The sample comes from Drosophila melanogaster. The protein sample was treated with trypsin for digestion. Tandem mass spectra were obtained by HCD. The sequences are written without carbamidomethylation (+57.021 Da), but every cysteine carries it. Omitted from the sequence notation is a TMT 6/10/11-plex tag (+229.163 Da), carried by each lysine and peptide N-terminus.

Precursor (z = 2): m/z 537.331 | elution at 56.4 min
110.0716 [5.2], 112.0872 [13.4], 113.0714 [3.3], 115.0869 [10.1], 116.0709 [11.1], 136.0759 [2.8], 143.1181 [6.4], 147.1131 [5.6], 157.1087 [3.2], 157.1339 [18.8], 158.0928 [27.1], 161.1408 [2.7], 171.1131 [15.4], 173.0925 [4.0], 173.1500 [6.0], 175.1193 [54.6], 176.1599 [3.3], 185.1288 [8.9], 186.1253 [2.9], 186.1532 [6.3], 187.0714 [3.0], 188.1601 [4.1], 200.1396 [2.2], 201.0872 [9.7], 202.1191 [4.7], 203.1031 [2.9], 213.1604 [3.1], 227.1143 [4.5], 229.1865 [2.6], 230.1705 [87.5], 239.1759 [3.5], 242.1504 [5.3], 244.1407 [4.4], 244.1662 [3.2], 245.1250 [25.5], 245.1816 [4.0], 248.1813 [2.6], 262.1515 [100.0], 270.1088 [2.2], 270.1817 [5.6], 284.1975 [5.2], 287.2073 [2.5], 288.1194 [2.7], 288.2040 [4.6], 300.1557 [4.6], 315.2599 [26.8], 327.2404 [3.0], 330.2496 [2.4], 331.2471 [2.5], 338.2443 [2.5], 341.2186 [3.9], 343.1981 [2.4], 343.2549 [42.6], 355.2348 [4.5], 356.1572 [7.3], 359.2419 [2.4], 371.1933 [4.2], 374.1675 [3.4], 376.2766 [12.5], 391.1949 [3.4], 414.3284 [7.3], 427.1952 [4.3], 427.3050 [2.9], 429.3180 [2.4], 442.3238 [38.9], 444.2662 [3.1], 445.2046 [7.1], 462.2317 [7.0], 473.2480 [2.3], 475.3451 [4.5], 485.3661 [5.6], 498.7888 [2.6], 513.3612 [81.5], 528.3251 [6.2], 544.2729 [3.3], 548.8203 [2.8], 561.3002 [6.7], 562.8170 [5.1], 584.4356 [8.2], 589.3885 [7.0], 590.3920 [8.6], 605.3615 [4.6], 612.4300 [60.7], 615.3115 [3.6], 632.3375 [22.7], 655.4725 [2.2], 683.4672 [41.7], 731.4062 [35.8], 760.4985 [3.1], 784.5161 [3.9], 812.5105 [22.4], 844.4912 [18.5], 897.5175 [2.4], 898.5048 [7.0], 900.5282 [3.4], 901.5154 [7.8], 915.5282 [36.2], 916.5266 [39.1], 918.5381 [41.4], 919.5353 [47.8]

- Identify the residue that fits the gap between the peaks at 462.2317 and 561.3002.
  Taking the difference yields 99.0685, in agreement with valine (V), residue mass 99.0684.

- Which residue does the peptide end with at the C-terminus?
  Arginine, symbol R.

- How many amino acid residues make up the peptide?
  It contains 8 residues.

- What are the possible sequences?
  LVAVAESR [99%]

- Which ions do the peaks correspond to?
  175.1193 = y1, 262.1515 = y2, 391.1949 = y3, 462.2317 = y4, 561.3002 = y5, 632.3375 = y6, 731.4062 = y7, 343.2549 = b1, 442.3238 = b2, 513.3612 = b3, 612.4300 = b4, 683.4672 = b5, 812.5105 = b6, 157.1087 = y1-H2O, 158.0928 = y1-NH3, 244.1407 = y2-H2O, 245.1250 = y2-NH3, 374.1675 = y3-NH3, 445.2046 = y4-NH3, 544.2729 = y5-NH3, 615.3115 = y6-NH3, 315.2599 = a1, 414.3284 = a2, 485.3661 = a3, 584.4356 = a4, 655.4725 = a5, 784.5161 = a6, 528.3251 = precursor-H2O(2+), 143.1181 = VA-CO internal, 171.1131 = VA internal, 173.0925 = AE-CO internal, 201.0872 = AE internal, 242.1504 = AVA internal, 270.1088 = AES-H2O internal, 270.1817 = VAV internal, 288.1194 = AES internal, 300.1557 = VAE internal, 341.2186 = VAVA internal, 371.1933 = AVAE internal, 112.0872 = immonium R-NH3, 230.1705 = whole tag

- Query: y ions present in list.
  y1, y2, y3, y4, y5, y6 and y7.

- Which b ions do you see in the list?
  b1, b2, b3, b4, b5 and b6.

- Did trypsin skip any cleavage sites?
  Missed cleavages: none.

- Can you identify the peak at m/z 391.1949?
  For m/z 391.1949, the assignment is y3: the last 3 residues (ESR), charge 1+.